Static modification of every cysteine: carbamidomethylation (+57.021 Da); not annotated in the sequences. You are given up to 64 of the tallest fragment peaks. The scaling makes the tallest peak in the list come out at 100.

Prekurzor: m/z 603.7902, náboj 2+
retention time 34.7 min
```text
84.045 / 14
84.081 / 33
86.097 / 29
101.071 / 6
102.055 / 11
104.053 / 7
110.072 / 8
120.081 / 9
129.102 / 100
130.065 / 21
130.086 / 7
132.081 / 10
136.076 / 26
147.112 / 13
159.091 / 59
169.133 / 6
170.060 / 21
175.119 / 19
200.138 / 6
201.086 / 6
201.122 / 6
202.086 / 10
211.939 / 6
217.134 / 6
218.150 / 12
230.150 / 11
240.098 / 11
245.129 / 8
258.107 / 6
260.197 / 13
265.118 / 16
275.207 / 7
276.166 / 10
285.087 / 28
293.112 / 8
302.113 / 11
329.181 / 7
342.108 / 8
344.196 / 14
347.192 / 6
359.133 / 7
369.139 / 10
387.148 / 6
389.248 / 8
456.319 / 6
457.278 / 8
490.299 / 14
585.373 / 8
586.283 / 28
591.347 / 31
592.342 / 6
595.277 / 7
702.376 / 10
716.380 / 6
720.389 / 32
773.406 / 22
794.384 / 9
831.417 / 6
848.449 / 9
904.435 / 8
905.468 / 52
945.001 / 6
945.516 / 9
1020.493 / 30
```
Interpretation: WN[+0.9840]GQETTLTR (confidence 99%)
Elemental formula: C51H79N15O19
Monoisotopic mass: 1205.5677 Da
Precursor error: -1.5 ppm
Share of listed intensity explained: 42%
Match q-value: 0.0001
Source protein: Fatty acid-binding protein, heart (Fabp3, P11404)
Position in protein: 98-107
Organism: Mus musculus
Neutral mass: 1205.566 Da
Order taken from the database: none
Assignments: 159.091 is Imm-W | 905.468 is y8 | 720.389 is y6 | 591.347 is y5 | 1020.493 is y9 | 86.097 is Imm-L/I | 285.087 is b2-NH3 | 175.119 is y1 | 490.299 is y4 | 84.045 is Imm-E-H2O | 102.055 is Imm-E | 302.113 is b2 | 702.376 is y6-H2O | 276.166 is y2 | 848.449 is y7 | 342.108 is b3-NH3 | 389.248 is y3 | 595.277 is prec-NH3^2+ | 359.133 is b3 | 831.417 is y7-NH3 | 101.071 is Imm-Q

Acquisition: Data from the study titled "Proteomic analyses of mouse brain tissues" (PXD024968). Origin (species): Mus musculus. Digestion enzyme: trypsin. Mass spectrometer Q Exactive HF, fragmentation HCD.